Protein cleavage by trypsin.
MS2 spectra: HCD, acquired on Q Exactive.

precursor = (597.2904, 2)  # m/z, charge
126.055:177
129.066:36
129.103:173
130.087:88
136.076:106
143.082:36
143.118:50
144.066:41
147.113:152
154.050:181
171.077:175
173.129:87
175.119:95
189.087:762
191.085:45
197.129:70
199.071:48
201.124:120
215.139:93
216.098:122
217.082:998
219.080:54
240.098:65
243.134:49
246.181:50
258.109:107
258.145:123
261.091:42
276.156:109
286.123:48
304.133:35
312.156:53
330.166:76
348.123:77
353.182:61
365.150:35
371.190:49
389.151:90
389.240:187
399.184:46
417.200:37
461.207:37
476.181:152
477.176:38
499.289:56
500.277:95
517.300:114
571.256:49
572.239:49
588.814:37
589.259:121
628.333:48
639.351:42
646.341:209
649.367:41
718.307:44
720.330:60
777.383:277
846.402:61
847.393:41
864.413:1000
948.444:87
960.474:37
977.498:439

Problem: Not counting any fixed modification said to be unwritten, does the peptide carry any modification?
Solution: Yep: deamidation on Q2.

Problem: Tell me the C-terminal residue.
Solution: Lysine (K)

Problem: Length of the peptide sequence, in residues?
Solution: Length: 10 residues.

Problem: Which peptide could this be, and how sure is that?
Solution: SQ[Deamidated]ISMEQLEK (prob. 0.98)

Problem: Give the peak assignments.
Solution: 864.41 y7 | 217.08 b2 | 189.09 a2 | 977.50 y8 | 777.38 y6 | 646.34 y5 | 389.24 y3 | 129.10 y1-18 | 147.11 y1 | 476.18 int. SMEQ | 258.15 y2-18 | 201.12 int. IS | 517.30 y4 | 276.16 y2 | 258.11 int. EQ | 500.28 y4-17 | 215.14 int. Q[Deamidated]I-28 | 389.15 int. MEQ | 130.09 y1-17 | 173.13 int. IS-28 | 348.12 int. SME | 330.17 b3 | 240.10 int. EQ-18 | 353.18 int. EQL-18 | 846.40 y7-18 | 499.29 y4-18 | 219.08 int. SM | 312.16 b3-18 | 371.19 int. EQL | 243.13 int. Q[Deamidated]I | 199.07 b2-18 | 628.33 y5-18 | 399.18 b4-18 | 191.09 int. SM-28 | 261.09 int. ME | 847.39 y7-17 | 417.20 b4 | 960.47 y8-17 | 461.21 int. Q[Deamidated]ISM

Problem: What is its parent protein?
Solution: Carbonic anhydrase 14 (CA14, Q9ULX7), residues 234 to 243.